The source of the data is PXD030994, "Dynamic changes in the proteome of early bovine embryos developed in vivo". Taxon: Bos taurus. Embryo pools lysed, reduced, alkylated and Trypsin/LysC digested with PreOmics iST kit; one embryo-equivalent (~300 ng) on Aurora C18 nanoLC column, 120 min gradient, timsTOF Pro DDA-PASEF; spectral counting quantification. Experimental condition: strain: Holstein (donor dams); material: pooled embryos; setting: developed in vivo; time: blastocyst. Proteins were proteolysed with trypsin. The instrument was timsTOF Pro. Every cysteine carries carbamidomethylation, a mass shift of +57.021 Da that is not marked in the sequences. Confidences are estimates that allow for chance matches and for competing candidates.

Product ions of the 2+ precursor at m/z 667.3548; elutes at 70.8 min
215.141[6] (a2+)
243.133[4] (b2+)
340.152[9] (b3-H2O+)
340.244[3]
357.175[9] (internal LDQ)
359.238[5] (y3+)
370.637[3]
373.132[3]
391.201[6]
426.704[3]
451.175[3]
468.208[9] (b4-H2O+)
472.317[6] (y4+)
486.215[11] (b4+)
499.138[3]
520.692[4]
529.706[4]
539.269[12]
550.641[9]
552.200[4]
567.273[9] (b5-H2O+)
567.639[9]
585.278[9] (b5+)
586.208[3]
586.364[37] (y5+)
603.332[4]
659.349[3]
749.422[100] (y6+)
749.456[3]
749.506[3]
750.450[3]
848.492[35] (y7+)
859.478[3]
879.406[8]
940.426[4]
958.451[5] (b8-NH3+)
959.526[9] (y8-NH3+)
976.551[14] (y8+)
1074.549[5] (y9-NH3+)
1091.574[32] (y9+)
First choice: ELDQVYNLIAR (near certain)
Modifications: none; Molecular formula: C59H96N16O19; Matched intensity: 76%; Bonds covered: 7 of 10; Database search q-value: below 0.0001; Source protein: Carotenoid-cleaving dioxygenase, mitochondrial (BCO2, F1N2Z9); Residues: 391-401; Species: Bos taurus; Stretches of unproven order: E1-L2, I9-R11